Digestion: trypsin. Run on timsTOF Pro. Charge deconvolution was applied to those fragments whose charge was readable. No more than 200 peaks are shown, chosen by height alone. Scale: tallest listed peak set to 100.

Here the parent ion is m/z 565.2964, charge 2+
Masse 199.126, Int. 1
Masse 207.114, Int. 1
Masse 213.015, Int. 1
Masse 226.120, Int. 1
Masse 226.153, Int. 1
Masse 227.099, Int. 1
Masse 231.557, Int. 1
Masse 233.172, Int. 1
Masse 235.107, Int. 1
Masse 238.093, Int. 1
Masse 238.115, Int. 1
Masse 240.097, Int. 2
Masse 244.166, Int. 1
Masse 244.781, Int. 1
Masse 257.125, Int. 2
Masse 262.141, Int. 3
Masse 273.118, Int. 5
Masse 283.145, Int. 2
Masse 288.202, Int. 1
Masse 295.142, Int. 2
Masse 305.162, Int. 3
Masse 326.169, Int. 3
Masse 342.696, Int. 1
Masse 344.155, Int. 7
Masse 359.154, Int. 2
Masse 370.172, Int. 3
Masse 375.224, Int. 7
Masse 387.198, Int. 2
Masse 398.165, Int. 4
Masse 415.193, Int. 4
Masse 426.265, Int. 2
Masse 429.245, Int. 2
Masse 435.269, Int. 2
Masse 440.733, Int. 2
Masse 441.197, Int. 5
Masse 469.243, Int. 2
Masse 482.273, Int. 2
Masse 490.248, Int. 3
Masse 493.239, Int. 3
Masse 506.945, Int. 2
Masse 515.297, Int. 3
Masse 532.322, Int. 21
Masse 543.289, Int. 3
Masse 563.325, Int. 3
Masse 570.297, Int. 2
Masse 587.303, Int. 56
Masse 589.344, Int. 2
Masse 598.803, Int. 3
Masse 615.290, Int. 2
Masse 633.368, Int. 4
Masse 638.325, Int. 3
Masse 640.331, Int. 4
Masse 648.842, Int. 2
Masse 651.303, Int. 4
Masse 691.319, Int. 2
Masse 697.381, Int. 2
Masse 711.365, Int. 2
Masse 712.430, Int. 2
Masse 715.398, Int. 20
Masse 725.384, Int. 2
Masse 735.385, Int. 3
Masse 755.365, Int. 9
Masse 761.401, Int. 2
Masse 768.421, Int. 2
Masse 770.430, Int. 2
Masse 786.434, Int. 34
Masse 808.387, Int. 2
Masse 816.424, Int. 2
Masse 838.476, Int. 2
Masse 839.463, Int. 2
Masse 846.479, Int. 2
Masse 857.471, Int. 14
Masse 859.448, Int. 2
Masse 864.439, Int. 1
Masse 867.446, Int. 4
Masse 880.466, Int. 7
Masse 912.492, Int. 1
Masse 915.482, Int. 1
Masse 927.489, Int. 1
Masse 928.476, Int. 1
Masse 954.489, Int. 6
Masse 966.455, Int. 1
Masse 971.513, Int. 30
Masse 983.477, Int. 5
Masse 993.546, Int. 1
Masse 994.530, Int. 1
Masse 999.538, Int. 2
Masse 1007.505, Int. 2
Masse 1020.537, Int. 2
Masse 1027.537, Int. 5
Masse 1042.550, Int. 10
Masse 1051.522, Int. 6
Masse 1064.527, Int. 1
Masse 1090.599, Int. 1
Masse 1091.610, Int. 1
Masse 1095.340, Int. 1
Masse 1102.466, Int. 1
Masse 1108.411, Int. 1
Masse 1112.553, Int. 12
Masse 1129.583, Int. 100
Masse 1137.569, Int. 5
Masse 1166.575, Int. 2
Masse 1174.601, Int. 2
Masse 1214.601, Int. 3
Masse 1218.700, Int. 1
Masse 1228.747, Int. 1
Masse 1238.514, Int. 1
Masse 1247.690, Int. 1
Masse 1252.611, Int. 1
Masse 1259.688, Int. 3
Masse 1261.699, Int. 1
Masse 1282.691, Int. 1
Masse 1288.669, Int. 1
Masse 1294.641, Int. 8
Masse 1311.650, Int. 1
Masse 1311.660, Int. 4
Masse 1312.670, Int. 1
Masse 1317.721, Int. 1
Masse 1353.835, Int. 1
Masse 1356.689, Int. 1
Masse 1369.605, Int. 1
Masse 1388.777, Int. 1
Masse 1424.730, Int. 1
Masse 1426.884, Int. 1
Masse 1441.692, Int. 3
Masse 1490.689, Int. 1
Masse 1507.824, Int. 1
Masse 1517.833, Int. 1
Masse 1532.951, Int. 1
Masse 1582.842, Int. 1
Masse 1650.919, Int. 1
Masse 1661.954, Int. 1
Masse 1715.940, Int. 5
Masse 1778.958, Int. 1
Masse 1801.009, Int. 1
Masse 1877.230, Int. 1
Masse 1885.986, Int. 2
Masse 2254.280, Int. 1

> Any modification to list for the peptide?
No.

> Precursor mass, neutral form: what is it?
1128.578 Da, where the mass equals 2 times (m/z − 1.00728).

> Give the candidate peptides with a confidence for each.
- SANAAKPDLDK (prob. 0.99)

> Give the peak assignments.
- 226.153: int KP
- 257.125: int ANA
- 262.141: y2
- 273.118: b3
- 326.169: int PDL
- 344.155: b4
- 375.224: y3
- 387.198: a5
- 398.165: b5-NH3
- 415.193: b5
- 429.245: y8^2+
- 441.197: int PDLD
- 490.248: y4
- 543.289: b6
- 587.303: y5
- 640.331: b7
- 697.381: y6-H2O
- 715.398: y6
- 755.365: b8
- 768.421: y7-H2O
- 786.434: y7
- 839.463: y8-H2O
- 857.471: y8
- 954.489: y9-NH3
- 966.455: b10-NH3
- 971.513: y9
- 983.477: b10
- 1042.550: y10
- 1129.583: precursor